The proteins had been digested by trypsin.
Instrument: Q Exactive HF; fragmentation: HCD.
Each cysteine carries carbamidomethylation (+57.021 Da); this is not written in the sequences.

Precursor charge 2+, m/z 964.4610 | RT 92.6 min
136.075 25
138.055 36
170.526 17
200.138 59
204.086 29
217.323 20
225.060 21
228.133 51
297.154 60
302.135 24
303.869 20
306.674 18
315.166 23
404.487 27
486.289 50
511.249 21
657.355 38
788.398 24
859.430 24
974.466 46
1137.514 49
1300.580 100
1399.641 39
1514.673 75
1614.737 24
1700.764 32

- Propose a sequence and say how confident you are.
  NLSVDVYYDAMGNPLEK (99%)

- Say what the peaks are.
  136.08 is Imm-Y, 200.14 is a2, 228.13 is b2, 297.15 is b3-H2O, 302.14 is int. SVD, 315.17 is b3, 486.29 is y4, 511.25 is b5-H2O, 657.36 is y6, 788.40 is y7, 859.43 is y8, 974.47 is y9, 1137.51 is y10, 1300.58 is y11, 1399.64 is y12, 1514.67 is y13, 1700.76 is y15

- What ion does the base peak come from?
  Identity of m/z 1300.580: y11 - the last 11 residues (YYDAMGNPLEK), charge 1+.

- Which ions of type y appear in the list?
  y4, y6, y7, y8, y9, y10, y11, y12, y13 and y15.

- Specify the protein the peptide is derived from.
  Protein-glutamine gamma-glutamyltransferase E (Tgm3, Q08189, Mus musculus), residues 306 to 322.

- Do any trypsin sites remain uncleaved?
  No, none.